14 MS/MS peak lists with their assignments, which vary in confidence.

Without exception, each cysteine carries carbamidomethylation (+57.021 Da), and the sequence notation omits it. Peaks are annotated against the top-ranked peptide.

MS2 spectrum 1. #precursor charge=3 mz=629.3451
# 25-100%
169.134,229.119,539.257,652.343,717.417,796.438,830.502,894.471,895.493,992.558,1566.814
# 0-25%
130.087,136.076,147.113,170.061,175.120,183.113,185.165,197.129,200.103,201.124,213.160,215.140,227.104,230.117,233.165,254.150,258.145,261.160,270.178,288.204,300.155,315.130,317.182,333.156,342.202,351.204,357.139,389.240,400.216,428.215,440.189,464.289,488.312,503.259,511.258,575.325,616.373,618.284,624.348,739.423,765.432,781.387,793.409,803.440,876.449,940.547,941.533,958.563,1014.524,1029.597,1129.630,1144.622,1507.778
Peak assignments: 147.113 is y1, 351.204 is y3, 464.289 is y4, 739.423 is y6, 796.438 is y7, 992.558 is y9, 440.189 is b4, 539.257 is b5, 652.343 is b6, 765.432 is b7, 894.471 is b8, 130.087 is y1-NH3, 575.325 is y5-NH3, 876.449 is b8-H2O, 624.348 is a6, 254.150 is internal PVG, 333.156 is internal GFQ
Ranking:
#1 TNSHVILEPVGFQLGFK, 99%
Error: +2.0 ppm

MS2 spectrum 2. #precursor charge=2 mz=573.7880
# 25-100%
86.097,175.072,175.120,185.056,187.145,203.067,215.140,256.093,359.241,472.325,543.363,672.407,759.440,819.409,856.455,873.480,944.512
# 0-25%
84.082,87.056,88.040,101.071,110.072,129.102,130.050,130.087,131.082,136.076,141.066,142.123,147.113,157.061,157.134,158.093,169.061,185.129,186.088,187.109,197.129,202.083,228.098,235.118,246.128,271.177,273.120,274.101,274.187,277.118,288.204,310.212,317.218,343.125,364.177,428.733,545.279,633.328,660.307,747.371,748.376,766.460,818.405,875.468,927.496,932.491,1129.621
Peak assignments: 175.120 is y1, 288.204 is y2, 359.241 is y3, 472.325 is y4, 543.363 is y5, 672.407 is y6, 759.440 is y7, 873.480 is y8, 944.512 is y9, 203.067 is b2, 274.101 is b3, 158.093 is y1-NH3, 271.177 is y2-NH3, 856.455 is y8-NH3, 428.733 is y8-NH3(2+), 927.496 is y9-NH3, 185.056 is b2-H2O, 256.093 is b3-H2O, 88.040 is a1, 175.072 is a2, 157.134 is internal AL-CO, 185.129 is internal AL, 186.088 is internal AN, 202.083 is internal NS, 273.120 is internal SAN, 86.097 is immonium L/I, 87.056 is immonium N
Ranking:
#1 DSANSEALALR, 90%
Error: -5.4 ppm

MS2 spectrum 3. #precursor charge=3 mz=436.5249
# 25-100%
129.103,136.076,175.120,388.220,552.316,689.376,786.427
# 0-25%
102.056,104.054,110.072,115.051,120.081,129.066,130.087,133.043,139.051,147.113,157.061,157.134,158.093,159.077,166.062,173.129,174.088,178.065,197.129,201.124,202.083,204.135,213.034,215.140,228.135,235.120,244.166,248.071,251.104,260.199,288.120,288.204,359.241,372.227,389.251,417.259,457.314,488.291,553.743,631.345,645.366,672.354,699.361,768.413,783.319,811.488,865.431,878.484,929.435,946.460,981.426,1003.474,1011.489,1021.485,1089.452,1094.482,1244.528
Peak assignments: 175.120 is y1, 288.204 is y2, 389.251 is y3, 552.316 is y4, 689.376 is y5, 786.427 is y6, 946.460 is y7, 553.743 is y8(2+), 202.083 is b2, 158.093 is y1-NH3, 372.227 is y3-NH3, 672.354 is y5-NH3, 768.413 is y6-H2O, 929.435 is y7-NH3, 174.088 is a2, 197.129 is internal TL-H2O, 215.140 is internal TL, 235.120 is internal PH, 248.071 is internal SC, 110.072 is immonium H, 133.043 is immonium C(cam), 136.076 is immonium Y
Ranking:
#1 NSCCPHYTLR, 99%
Error: -1.4 ppm

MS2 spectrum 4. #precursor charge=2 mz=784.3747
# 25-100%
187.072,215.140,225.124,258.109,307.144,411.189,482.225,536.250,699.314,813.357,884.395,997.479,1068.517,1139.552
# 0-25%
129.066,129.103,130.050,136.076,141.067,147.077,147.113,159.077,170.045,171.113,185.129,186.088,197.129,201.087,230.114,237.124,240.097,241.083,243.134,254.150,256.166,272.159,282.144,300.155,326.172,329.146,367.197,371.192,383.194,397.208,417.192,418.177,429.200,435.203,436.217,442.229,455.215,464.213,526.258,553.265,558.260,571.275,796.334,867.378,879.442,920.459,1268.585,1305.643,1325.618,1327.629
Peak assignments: 147.113 is y1, 307.144 is y2, 435.203 is y3, 536.250 is y4, 699.314 is y5, 813.357 is y6, 884.395 is y7, 997.479 is y8, 1068.517 is y9, 1139.552 is y10, 1268.585 is y11, 1325.618 is y12, 243.134 is b2, 300.155 is b3, 429.200 is b4, 571.275 is b6, 129.103 is y1-H2O, 417.192 is y3-H2O, 418.177 is y3-NH3, 796.334 is y6-NH3, 225.124 is b2-H2O, 282.144 is b3-H2O, 411.189 is b4-H2O, 482.225 is b5-H2O, 553.265 is b6-H2O, 215.140 is a2, 272.159 is a3, 159.077 is internal GE-CO, 171.113 is internal LG, 185.129 is internal AL, 186.088 is internal AN, 187.072 is internal GE, 201.087 is internal EA, 230.114 is internal TQ, 240.097 is internal GEA-H2O, 256.166 is internal AAL, 258.109 is internal GEA, 329.146 is internal GEAA, 371.192 is internal LGEA, 136.076 is immonium Y
Ranking:
#1 ELGEAALANYTQCK, 99%
Error: +0.0 ppm

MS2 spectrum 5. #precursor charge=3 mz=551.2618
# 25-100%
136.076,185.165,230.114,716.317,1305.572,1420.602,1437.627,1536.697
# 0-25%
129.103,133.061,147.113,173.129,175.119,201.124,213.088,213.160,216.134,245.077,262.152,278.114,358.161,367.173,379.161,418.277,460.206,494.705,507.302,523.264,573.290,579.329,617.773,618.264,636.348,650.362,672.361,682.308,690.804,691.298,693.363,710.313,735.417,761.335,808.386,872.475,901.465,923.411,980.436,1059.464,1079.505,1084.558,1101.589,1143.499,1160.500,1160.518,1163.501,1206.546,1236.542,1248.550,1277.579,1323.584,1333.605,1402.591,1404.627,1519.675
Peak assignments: 147.113 is y1, 507.302 is y4, 636.348 is y5, 693.363 is y6, 808.386 is y7, 923.411 is y8, 980.436 is y9, 1079.505 is y10, 216.134 is b2, 460.206 is b4, 573.290 is b5, 672.361 is b6, 129.103 is y1-H2O, 710.313 is y13-NH3(2+)
Ranking:
#1 SKDEIVGDDGETMKK, 90%
Error: -8.2 ppm

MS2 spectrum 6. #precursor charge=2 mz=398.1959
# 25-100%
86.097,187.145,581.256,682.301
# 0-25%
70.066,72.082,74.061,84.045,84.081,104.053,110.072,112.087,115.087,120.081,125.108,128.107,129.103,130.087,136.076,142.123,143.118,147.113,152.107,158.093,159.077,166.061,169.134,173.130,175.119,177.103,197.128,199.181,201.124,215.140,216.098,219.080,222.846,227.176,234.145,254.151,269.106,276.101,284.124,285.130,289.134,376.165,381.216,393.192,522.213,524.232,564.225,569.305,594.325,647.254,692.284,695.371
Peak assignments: 175.119 is y1, 393.192 is y3, 524.232 is y4, 581.256 is y5, 682.301 is y6, 215.140 is b2, 158.093 is y1-NH3, 289.134 is y2-NH3, 376.165 is y3-NH3, 564.225 is y5-NH3, 197.128 is b2-H2O, 254.151 is b3-H2O, 187.145 is a2, 159.077 is internal TG, 219.080 is internal MS, 276.101 is internal GMS, 74.061 is immonium T, 86.097 is immonium L/I, 104.053 is immonium M, 112.087 is immonium R-NH3
Ranking:
#1 LTGMSMR, 99%
Error: -0.8 ppm

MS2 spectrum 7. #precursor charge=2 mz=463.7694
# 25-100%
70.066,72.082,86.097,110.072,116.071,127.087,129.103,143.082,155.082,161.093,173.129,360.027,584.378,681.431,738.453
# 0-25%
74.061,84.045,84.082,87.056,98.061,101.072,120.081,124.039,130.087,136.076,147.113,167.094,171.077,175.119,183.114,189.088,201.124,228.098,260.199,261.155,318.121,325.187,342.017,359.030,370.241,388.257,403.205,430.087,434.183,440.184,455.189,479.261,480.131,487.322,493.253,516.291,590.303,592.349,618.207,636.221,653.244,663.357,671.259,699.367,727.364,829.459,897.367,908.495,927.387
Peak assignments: 147.113 is y1, 260.199 is y2, 388.257 is y3, 487.322 is y4, 584.378 is y5, 681.431 is y6, 738.453 is y7, 189.088 is b2, 129.103 is y1-H2O, 130.087 is y1-NH3, 171.077 is b2-H2O, 228.098 is b3-H2O, 161.093 is a2, 127.087 is internal GP-CO, 155.082 is internal GP, 325.187 is internal PVQ, 70.066 is immonium P, 72.082 is immonium V, 74.061 is immonium T, 84.045 is immonium Q-NH3, 84.082 is immonium K-NH3, 86.097 is immonium L/I, 101.072 is immonium Q
Ranking:
#1 STGPPVQLK, 99%
Error: +1.0 ppm

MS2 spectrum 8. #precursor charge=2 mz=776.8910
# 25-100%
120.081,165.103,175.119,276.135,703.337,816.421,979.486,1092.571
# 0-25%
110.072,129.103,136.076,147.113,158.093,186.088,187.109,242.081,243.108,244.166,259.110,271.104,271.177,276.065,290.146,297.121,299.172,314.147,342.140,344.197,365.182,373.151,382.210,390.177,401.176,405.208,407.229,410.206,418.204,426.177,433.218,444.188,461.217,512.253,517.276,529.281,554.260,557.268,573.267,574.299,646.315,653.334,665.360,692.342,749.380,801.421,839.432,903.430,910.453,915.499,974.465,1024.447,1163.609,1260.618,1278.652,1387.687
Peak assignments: 175.119 is y1, 290.146 is y2, 418.204 is y3, 517.276 is y4, 646.315 is y5, 703.337 is y6, 816.421 is y7, 979.486 is y8, 1092.571 is y9, 1163.609 is y10, 276.135 is b2, 390.177 is b3, 461.217 is b4, 574.299 is b5, 158.093 is y1-NH3, 401.176 is y3-NH3, 1260.618 is y11-NH3, 1387.687 is y12-H2O, 259.110 is b2-NH3, 373.151 is b3-NH3, 444.188 is b4-NH3, 557.268 is b5-NH3, 433.218 is a4, 186.088 is internal NA, 243.108 is internal QN, 299.172 is internal NAL, 314.147 is internal QNA, 120.081 is immonium F, 136.076 is immonium Y
Ranking:
#1 FQNALYLGEVQDR, 99%
Error: -0.5 ppm

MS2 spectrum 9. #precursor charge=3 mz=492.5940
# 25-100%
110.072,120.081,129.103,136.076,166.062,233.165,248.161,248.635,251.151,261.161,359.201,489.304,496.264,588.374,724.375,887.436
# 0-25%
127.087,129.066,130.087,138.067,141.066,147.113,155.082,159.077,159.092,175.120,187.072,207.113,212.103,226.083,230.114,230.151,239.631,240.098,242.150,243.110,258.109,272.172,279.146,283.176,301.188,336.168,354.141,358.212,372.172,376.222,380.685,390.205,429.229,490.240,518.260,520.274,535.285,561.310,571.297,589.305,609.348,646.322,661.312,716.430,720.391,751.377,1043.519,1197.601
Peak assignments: 147.113 is y1, 248.161 is y2, 376.222 is y3, 489.304 is y4, 588.374 is y5, 716.430 is y6, 261.161 is b2, 390.205 is b3, 518.260 is b4, 646.322 is b5, 129.103 is y1-H2O, 130.087 is y1-NH3, 230.151 is y2-H2O, 358.212 is y3-H2O, 535.285 is y9-NH3(2+), 233.165 is a2, 120.081 is immonium F
Ranking:
#1 FLEQQNQVLQTK, 90%
Error: -12.1 ppm

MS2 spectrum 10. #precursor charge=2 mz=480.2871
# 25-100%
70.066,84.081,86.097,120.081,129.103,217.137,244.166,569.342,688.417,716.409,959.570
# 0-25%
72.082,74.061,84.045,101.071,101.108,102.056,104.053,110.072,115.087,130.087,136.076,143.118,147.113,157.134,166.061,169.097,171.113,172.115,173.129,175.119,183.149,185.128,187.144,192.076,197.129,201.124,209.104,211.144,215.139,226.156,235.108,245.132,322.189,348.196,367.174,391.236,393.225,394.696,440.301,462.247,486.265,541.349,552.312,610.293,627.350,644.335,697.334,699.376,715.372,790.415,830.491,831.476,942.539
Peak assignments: 147.113 is y1, 244.166 is y2, 391.236 is y3, 440.301 is b4, 569.342 is b5, 716.409 is b6, 129.103 is y1-H2O, 130.087 is y1-NH3, 226.156 is y2-H2O, 552.312 is b5-NH3, 541.349 is a5, 688.417 is a6, 959.570 is p, 143.118 is internal VA-CO, 171.113 is internal VA, 70.066 is immonium P, 72.082 is immonium V, 84.045 is immonium E-H2O, 84.081 is immonium K-NH3, 86.097 is immonium L/I, 101.108 is immonium K, 102.056 is immonium E, 120.081 is immonium F
Ranking:
#1 RIVAEFPK, 95%
Error: -0.4 ppm

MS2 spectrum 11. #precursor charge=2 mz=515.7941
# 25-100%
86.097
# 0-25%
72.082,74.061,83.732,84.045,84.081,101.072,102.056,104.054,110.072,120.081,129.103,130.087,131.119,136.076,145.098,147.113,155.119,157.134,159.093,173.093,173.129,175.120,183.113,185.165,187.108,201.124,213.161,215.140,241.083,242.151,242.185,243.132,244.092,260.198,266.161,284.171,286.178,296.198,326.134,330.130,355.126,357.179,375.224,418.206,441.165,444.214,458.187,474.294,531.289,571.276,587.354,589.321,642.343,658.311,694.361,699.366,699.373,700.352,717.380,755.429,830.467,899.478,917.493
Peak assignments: 147.113 is y1, 260.198 is y2, 375.224 is y3, 474.294 is y4, 589.321 is y5, 717.380 is y6, 830.467 is y7, 917.493 is y8, 201.124 is b2, 129.103 is y1-H2O, 130.087 is y1-NH3, 242.185 is y2-H2O, 699.366 is y6-H2O, 700.352 is y6-NH3, 899.478 is y8-H2O, 183.113 is b2-H2O, 296.198 is b3-H2O, 173.129 is a2, 242.151 is internal IQ, 244.092 is internal QD, 330.130 is internal DVD, 357.179 is internal IQD, 458.187 is internal QDVD, 72.082 is immonium V, 84.045 is immonium Q-NH3, 84.081 is immonium K-NH3, 86.097 is immonium L/I, 101.072 is immonium Q
Ranking:
#1 LSIQDVDLK, 99%
Error: +2.9 ppm

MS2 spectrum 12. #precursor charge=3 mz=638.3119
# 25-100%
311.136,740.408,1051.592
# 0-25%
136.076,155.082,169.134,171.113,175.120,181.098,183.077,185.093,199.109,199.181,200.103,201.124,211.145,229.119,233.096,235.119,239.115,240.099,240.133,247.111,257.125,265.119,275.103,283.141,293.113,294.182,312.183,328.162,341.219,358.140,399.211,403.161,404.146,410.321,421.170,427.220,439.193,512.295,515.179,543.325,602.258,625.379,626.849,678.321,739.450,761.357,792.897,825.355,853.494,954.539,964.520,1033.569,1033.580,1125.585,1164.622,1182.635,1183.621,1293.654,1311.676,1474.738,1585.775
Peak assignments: 175.120 is y1, 399.211 is y3, 512.295 is y4, 625.379 is y5, 740.408 is y6, 853.494 is y7, 954.539 is y8, 1051.592 is y9, 1182.635 is y10, 1311.676 is y11, 1474.738 is y12, 183.077 is b2, 311.136 is b3, 439.193 is b4, 602.258 is b5, 1033.580 is y9-H2O, 1164.622 is y10-H2O, 1293.654 is y11-H2O, 1585.775 is y13-NH3, 792.897 is y13-H2O(2+), 155.082 is a2, 283.141 is a3, 171.113 is internal PT-CO, 181.098 is internal PT-H2O, 199.109 is internal PT, 200.103 is internal AQ, 201.124 is internal LS, 229.119 is internal ID, 257.125 is internal QQ, 265.119 is internal YE-CO, 275.103 is internal YE-H2O, 293.113 is internal YE, 328.162 is internal AQQ, 403.161 is internal QYE-H2O, 421.170 is internal QYE, 427.220 is internal PTID, 136.076 is immonium Y
Ranking:
#1 [Gln->pyro-Glu]-QAQQYEMPTIDLLSHR, 99%
Error: -0.5 ppm

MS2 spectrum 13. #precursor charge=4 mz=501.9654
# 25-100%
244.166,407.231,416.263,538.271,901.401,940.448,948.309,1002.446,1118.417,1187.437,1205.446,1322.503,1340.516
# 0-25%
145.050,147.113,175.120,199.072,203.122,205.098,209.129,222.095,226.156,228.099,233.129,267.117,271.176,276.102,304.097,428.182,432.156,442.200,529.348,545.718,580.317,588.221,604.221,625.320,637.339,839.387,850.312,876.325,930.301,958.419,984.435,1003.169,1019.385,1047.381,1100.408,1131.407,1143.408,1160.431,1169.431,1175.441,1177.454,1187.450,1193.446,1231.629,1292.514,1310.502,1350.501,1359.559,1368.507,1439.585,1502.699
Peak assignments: -
Ranking: not identified

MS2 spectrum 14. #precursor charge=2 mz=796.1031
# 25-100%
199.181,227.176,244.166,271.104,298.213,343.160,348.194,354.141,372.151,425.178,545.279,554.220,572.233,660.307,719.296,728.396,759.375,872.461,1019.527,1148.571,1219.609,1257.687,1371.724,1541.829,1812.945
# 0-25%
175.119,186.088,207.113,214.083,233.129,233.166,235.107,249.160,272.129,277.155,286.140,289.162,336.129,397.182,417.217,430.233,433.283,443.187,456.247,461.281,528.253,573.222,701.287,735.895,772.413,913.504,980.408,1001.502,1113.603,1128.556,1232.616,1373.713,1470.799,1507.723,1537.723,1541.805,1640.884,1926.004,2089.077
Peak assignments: -
Ranking: none found

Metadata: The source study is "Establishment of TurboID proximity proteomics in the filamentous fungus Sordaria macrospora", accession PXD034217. The sample was taken from Sordaria macrospora. The study establishes TurboID-based proximity labeling (BioID) in the filamentous fungus Sordaria macrospora, using the STRIPAK complex interactor SCI1 as bait. Four biological replicates of a deletion strain complemented with SCI1-TurboID and four of a control strain expressing free TurboID were biotin-boosted, and biotinylated proteins were affinity-enriched and quantified label-free. Cleaved with trypsin. The measurements were made on Q Exactive HF. Charge deconvolution was applied to those fragments whose charge was readable.